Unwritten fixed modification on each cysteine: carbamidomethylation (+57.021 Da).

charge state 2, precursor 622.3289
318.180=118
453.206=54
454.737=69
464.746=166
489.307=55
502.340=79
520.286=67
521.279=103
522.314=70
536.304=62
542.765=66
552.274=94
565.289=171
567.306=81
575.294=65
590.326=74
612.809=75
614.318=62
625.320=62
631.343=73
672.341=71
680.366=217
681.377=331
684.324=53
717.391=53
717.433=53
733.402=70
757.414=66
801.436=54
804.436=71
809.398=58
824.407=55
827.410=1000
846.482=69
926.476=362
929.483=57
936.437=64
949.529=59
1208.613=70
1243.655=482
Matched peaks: [(680.37, "y5+"), (827.41, "y6+"), (926.48, "y7+"), (520.29, "y8++"), (318.18, "b3+"), (809.40, "y6-H2O+"), (454.74, "y7-H2O++"), (590.33, "prec-CH4SO++"), (1243.66, "prec+")]
Ranked matches:
- GFLVM[Oxidation]GSK[hydroxyisobutyryl]FR [35%]

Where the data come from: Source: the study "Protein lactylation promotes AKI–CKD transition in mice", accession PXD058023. Sample species: Mus musculus. Sample conditions: material: kidney. Digestion: trypsin. Note that the instrument was timsTOF Pro. Fragments with a clear isotope pattern were recalculated as singly charged ions.